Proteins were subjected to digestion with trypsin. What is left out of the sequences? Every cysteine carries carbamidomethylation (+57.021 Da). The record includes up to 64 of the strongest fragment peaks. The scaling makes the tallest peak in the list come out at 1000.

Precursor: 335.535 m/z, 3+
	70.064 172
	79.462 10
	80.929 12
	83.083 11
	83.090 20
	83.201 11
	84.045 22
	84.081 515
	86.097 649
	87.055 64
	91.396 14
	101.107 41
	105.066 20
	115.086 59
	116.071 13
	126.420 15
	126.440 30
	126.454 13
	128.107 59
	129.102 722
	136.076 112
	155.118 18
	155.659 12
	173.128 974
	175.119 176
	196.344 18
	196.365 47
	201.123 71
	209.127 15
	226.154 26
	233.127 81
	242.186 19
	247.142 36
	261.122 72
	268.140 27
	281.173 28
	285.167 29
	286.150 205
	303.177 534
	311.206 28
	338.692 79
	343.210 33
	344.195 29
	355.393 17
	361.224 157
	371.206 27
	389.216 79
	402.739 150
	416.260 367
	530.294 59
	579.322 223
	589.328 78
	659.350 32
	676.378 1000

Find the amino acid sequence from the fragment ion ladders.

The precursor appears at m/z 335.535 with charge 3+; its neutral mass is 1003.583 Da.

y series, read from the C-terminus, starting from water plus a proton (19.018):
y1 175.119: +156.101 = R
y2 303.177: +128.058 = Q
y3 416.260: +113.083 = L/I
y4 579.322: +163.062 = Y
y5 676.378: +97.056 = P
Going from the last y ion to the whole peptide (MH+): 328.21 = a gap (residues unknown)

The b series is read from the N-terminus and starts from a proton (1.007):
b2 201.123: +200.116 = a gap consistent with L/I + S, or T + V
b? 589.328: +388.205 = a gap (residues unknown)
Last b ion to whole peptide (MH+, less water): 397.25 = a gap (residues unknown)

Between the cleavages of b 201.123 and y 676.378, by the precursor mass: 128.10 = K

That gives <200.116>KPYLQR; these steps do not settle the rest. I and L are not distinguished.

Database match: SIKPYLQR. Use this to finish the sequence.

- SI: calculated 200.116, observed 200.116
The whole peptide comes to 1003.581 Da, against 1003.583 measured.

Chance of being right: 99%
Fragment annotation:
immonium P 70.064
immonium Q-NH3 84.045
immonium K-NH3 84.081
immonium L/I 86.097
immonium K 101.107
immonium Y 136.076
a2 173.128
y1 175.119
b2 201.123
int(KP) 226.154
int(PY-CO) 233.127
int(IK) 242.186
int(PY) 261.122
y2-H2O 285.167
y2-NH3 286.150
y2 303.177
b3-H2O 311.206
y5 2+ 338.692
int(KPY) 389.216
y6 2+ 402.739
y3 416.260
y4 579.322
b5 589.328
y5-NH3 659.350
y5 676.378